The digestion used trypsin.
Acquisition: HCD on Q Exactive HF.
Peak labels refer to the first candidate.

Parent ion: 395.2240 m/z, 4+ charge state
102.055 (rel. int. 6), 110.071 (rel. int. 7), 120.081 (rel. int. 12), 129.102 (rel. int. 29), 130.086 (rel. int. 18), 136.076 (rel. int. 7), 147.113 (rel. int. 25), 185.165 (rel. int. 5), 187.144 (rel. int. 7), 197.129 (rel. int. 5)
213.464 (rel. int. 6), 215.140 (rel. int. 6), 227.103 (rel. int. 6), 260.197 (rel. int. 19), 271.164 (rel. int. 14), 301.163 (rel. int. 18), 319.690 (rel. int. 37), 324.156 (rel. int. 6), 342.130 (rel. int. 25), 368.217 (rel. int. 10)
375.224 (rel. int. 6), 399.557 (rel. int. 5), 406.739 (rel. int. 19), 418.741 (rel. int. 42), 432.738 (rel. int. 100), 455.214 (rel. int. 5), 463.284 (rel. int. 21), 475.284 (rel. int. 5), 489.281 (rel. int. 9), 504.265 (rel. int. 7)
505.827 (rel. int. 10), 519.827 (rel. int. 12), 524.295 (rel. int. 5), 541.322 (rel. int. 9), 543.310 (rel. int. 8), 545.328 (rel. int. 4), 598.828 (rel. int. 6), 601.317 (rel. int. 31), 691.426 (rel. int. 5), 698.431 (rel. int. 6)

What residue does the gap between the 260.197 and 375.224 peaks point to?
Gap 115.027: aspartate (D), residue mass 115.027.

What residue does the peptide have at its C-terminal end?
The residue is lysine (K).

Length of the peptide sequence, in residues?
Peptide length = 13 residues.

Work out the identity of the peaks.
[(147.113, "y1"), (260.197, "y2"), (375.224, "y3"), (504.265, "y4"), (601.317, "y5"), (301.163, "y5++"), (541.322, "b4"), (271.164, "b4++"), (319.690, "b5++"), (213.464, "b5+++"), (368.217, "b6++"), (432.738, "b7++"), (489.281, "b8++"), (129.102, "y1-H2O"), (130.086, "y1-NH3"), (524.295, "b4-NH3"), (227.103, "internal EP"), (324.156, "internal EPP"), (342.130, "internal PED"), (455.214, "internal LPED"), (102.055, "Imm-E")]

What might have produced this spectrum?
* RRVEPPELPEDLK: 0.99